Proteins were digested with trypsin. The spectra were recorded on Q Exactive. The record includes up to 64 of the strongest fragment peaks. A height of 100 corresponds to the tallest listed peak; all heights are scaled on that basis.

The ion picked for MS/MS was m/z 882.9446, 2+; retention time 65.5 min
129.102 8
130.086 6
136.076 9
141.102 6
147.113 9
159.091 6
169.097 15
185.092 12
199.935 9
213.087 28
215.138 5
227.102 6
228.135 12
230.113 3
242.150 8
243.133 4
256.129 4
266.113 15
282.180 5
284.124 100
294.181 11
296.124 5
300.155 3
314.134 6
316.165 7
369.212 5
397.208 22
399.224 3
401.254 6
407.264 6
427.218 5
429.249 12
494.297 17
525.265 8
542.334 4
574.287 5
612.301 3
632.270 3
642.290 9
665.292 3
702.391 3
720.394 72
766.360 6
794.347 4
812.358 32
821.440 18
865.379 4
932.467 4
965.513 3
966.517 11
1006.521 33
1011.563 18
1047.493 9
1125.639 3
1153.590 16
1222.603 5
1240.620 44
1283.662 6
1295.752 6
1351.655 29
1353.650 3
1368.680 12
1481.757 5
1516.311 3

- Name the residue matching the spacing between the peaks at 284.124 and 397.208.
  The spacing of 113.084 matches leucine or isoleucine (L/I), whose residue mass is 113.084.

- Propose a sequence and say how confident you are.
  #1 DPALQSFGQTPESLFK	99%

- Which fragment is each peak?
  147.113 y1, 294.181 y2, 407.264 y3, 494.297 y4, 720.394 y6, 821.440 y7, 1006.521 y9, 1153.590 y10, 1240.620 y11, 1368.680 y12, 1481.757 y13, 213.087 b2, 284.124 b3, 397.208 b4, 525.265 b5, 612.301 b6, 129.102 y1-H2O, 130.086 y1-NH3, 932.467 y8-NH3, 1222.603 y11-H2O, 1351.655 y12-NH3, 266.113 b3-H2O, 185.092 a2, 256.129 a3, 369.212 a4, 141.102 int PA-CO, 169.097 int PA, 227.102 int PE, 230.113 int QT, 242.150 int LQ, 282.180 int PAL, 296.124 int PES-H2O, 314.134 int PES, 427.218 int PESL, 574.287 int PESLF

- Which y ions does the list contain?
  y1, y2, y3, y4, y6, y7, y9, y10, y11, y12 and y13.

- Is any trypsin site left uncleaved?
  There are none.